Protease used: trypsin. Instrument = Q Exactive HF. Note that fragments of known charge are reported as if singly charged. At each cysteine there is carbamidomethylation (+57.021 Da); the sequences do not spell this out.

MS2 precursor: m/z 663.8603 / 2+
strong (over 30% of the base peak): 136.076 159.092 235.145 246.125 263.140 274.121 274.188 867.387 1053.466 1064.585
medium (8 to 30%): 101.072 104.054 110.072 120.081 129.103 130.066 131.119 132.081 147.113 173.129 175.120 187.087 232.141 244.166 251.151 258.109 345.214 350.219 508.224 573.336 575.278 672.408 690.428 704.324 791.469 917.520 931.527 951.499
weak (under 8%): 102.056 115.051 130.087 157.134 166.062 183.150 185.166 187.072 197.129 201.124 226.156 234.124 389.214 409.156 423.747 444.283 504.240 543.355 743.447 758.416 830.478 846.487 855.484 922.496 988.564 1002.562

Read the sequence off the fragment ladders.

The precursor at m/z 663.8603, charge 2+, has a neutral mass of 1325.706 Da.

The y ions, taken from the C-terminus, build up from water plus a proton (19.018):
y1 147.113: +128.095 = K
y2 244.166: +97.053 = P
y3 345.214: +101.048 = T
y4 444.283: +99.069 = V
y5 543.355: +99.072 = V
y7 791.469: +248.114 = a mass that would fit F + T
y8 951.499: +160.030 = C(+57.02)
y9 1064.585: +113.086 = L/I
Taking the last y ion from MH+ leaves 262.13 = a mass that would fit V + Y

The steps fix (262.13 Da)LC(248.114 Da)VVTPK, where a mass stands for residues that they leave open. L = Leu or Ile.

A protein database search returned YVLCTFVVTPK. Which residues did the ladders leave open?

- YV: calculated 262.132, observed 262.13
- TF: calculated 248.116, observed 248.114
The peptide's calculated mass is 1325.705 Da.

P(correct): 99%
Peak labels:
imm. F: 120.081
y1-H2O: 129.103
y1-NH3: 130.087
imm. Y: 136.076
y1: 147.113
int(VT-CO): 173.129
int(VT): 201.124
y2-H2O: 226.156
a2: 235.145
y2: 244.166
b2: 263.140
int(LC): 274.121
y3: 345.214
int(CTF): 409.156
y4: 444.283
int(CTFV): 508.224
y5: 543.355
y6-H2O: 672.408
y7: 791.469
y8: 951.499
y9: 1064.585